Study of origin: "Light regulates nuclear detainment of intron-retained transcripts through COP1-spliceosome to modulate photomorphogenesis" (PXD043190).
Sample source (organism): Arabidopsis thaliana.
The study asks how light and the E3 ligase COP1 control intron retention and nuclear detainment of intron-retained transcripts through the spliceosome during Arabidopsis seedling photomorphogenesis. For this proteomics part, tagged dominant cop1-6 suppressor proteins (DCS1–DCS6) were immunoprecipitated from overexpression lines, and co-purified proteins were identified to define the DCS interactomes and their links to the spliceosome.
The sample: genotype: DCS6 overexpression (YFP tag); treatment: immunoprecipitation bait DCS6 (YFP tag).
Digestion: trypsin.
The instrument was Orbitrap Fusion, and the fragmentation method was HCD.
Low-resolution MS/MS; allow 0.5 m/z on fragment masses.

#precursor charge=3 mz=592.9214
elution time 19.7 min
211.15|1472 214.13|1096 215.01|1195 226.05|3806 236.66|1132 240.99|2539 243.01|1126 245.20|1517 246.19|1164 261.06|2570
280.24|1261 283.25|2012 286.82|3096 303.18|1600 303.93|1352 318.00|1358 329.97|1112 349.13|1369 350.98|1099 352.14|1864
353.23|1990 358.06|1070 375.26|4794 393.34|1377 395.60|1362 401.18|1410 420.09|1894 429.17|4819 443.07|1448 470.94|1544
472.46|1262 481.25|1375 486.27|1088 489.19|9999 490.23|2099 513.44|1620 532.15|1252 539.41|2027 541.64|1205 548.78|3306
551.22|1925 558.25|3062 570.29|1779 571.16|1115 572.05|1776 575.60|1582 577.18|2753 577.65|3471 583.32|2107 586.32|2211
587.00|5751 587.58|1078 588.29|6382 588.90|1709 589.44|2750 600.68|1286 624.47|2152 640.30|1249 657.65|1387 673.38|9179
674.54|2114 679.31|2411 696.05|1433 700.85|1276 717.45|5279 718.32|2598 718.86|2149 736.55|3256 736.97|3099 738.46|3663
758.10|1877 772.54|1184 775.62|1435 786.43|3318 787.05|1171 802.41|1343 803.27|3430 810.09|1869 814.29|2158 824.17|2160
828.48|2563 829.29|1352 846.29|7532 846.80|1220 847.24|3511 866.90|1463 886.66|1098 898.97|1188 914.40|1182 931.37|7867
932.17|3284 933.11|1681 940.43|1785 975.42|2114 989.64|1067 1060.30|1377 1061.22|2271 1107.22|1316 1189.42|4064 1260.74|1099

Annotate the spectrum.
y2 261.06, y4 375.26, y5 489.19, y6 588.29, y7 717.45, y8 846.29, y9 975.42, b4 429.17, b5 558.25, b6 673.38, b7 802.41, b8 931.37, b9 1060.30, b10 1189.42, y6-H2O 570.29, prec-H2O^3 587.00, y5 isotope 490.23, b6 isotope 674.54, y7 isotope 718.32

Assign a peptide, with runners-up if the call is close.
KEGNEDEEEEVNGGNK (confident, 99%)

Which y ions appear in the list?
y2, y4, y5, y6, y7, y8 and y9.

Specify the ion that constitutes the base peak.
m/z 489.19 is labelled y5, which refers to the last 5 residues (NGGNK), charge 1+.

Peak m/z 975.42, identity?
The ion y9 accounts for m/z 975.42: the last 9 residues (EEEVNGGNK), charge 1+.

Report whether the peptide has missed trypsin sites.
Missed sites: 1, after K1.